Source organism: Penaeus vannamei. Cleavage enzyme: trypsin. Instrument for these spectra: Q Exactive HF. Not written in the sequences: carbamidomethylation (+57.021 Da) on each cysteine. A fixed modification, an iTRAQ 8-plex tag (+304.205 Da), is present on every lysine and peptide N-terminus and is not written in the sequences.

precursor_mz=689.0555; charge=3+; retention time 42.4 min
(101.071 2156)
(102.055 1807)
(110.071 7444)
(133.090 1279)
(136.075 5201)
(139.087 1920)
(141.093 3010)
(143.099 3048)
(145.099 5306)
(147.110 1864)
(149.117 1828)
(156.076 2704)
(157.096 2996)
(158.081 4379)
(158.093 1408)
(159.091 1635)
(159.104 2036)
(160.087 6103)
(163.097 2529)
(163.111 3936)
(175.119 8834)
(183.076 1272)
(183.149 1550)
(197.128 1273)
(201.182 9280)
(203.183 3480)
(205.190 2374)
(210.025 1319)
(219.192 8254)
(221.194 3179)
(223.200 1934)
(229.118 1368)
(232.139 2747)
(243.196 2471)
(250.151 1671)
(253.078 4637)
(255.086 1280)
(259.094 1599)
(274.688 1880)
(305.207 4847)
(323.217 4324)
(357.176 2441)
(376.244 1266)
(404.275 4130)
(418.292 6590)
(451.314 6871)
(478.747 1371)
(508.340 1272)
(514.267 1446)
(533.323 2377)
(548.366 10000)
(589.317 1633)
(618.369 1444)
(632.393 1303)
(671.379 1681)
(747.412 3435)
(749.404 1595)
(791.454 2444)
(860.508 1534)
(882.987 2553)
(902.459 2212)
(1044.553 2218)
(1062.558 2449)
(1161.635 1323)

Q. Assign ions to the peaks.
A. 451.314 y1, 548.366 y2, 274.688 y2++, 791.454 y4, 404.275 b1, 533.323 b2, 632.393 b3, 747.412 b4, 860.508 b5, 1062.558 b7, 1161.635 b8, 1044.553 b7-H2O, 357.176 int LNE, 102.055 Imm-E

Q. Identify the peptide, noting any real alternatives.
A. VEVDLN[Deamidated]SVLNEPK
Est. probability: 98%

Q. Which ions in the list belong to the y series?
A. y1, y2 and y4.

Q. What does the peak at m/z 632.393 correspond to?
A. Ion b3 is the peak at m/z 632.393: the first 3 residues (VEV), charge 1+.